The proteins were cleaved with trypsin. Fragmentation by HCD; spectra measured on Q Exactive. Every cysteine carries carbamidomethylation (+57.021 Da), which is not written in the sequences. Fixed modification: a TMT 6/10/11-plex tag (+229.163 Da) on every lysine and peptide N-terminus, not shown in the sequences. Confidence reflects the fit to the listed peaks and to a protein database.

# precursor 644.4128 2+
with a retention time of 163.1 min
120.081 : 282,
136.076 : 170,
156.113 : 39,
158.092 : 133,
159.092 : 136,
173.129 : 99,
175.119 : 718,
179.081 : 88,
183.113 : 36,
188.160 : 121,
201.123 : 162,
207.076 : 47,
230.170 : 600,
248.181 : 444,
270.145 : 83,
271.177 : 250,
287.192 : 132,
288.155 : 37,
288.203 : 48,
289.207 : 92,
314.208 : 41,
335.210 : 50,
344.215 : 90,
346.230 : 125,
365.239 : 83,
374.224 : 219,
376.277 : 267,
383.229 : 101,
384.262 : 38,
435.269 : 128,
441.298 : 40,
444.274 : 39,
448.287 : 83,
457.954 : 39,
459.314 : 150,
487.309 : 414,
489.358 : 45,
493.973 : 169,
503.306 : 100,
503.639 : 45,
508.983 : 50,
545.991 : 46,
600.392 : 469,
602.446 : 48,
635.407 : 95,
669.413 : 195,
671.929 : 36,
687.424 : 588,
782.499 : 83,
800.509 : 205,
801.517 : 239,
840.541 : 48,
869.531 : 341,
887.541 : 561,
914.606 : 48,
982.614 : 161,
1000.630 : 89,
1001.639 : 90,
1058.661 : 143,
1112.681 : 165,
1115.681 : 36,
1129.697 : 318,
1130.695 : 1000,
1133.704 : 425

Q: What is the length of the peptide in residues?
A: Peptide length = 10 residues.

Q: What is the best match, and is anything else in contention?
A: GSILSLSLLR
Confidence: 99%
Alternatives: n/a

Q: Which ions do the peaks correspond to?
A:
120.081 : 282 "?",
136.076 : 170 "?",
156.113 : 39 "?",
158.092 : 133 "y1-NH3",
159.092 : 136 "?",
173.129 : 99 "int. SI-CO",
175.119 : 718 "y1",
179.081 : 88 "?",
183.113 : 36 "int. SI-H2O",
188.160 : 121 "?",
201.123 : 162 "int. SI",
207.076 : 47 "?",
230.170 : 600 "intact tag",
248.181 : 444 "?",
270.145 : 83 "int. SLS-H2O",
271.177 : 250 "y2-NH3",
287.192 : 132 "b1",
288.155 : 37 "int. SLS",
288.203 : 48 "y2",
289.207 : 92 "?",
314.208 : 41 "int. SIL",
335.210 : 50 "?",
344.215 : 90 "?",
346.230 : 125 "a2",
365.239 : 83 "?",
374.224 : 219 "b2",
376.277 : 267 "?",
383.229 : 101 "?",
384.262 : 38 "y3-NH3",
435.269 : 128 "?",
441.298 : 40 "?",
444.274 : 39 "?",
448.287 : 83 "?",
457.954 : 39 "?",
459.314 : 150 "a3",
487.309 : 414 "b3",
489.358 : 45 "?",
493.973 : 169 "?",
503.306 : 100 "?",
503.639 : 45 "?",
508.983 : 50 "?",
545.991 : 46 "?",
600.392 : 469 "b4",
602.446 : 48 "?",
635.407 : 95 "precursor-H2O^2",
669.413 : 195 "b5-H2O",
671.929 : 36 "?",
687.424 : 588 "b5",
782.499 : 83 "b6-H2O",
800.509 : 205 "b6",
801.517 : 239 "y7",
840.541 : 48 "?",
869.531 : 341 "b7-H2O",
887.541 : 561 "b7",
914.606 : 48 "y8",
982.614 : 161 "b8-H2O",
1000.630 : 89 "b8",
1001.639 : 90 "y9",
1058.661 : 143 "?",
1112.681 : 165 "?",
1115.681 : 36 "?",
1129.697 : 318 "?",
1130.695 : 1000 "?",
1133.704 : 425 "?"

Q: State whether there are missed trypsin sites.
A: None present.